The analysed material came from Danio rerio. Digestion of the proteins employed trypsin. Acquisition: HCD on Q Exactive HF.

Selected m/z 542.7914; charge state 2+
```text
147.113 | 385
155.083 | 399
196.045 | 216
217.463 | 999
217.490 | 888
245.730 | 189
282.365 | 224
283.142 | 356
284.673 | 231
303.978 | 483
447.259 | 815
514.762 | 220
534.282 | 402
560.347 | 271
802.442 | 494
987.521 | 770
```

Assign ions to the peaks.
147.11 (y(1)) | 447.26 (y(4)) | 560.35 (y(5)) | 802.44 (y(7)) | 987.52 (y(9)) | 155.08 (b(2)) | 283.14 (b(3)) | 534.28 (prec-17^2)

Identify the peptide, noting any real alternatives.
{"PGQNQISNVK": "99%"}

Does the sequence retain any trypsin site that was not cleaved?
No missed cleavages.

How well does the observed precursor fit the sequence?
The m/z should be 542.7909 in theory, so the error is +0.9 ppm.